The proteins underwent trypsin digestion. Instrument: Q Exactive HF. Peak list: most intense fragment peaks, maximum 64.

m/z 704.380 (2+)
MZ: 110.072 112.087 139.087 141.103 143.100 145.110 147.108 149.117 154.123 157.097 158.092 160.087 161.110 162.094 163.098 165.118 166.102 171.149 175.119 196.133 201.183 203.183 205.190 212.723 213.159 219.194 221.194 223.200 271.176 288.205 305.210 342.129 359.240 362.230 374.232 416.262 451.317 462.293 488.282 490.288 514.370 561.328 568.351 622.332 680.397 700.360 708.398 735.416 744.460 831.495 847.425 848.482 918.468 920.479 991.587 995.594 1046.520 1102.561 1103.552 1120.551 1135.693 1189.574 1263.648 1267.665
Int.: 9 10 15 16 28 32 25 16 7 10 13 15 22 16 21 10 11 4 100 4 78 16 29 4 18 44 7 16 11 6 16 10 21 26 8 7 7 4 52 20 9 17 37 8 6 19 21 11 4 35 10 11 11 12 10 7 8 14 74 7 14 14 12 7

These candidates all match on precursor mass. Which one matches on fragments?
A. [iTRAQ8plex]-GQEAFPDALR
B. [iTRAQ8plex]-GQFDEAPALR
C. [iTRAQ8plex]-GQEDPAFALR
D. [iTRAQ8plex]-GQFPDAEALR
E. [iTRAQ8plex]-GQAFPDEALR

Option E.

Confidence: 99%
Peak assignments: {"y1": 175.119, "y2": 288.205, "y3": 359.240, "y4": 488.282, "y6": 700.360, "y7": 847.425, "y8": 918.468, "y9": 1046.520, "b1": 362.230, "b2": 490.288, "b3": 561.328, "b4": 708.398, "b6": 920.479, "b8": 1120.551, "y1-NH3": 158.092, "y2-NH3": 271.176, "b8-H2O": 1102.561, "a2": 462.293, "a4": 680.397, "PDE internal": 342.129, "immonium R-NH3": 112.087, "tag ion": 305.210}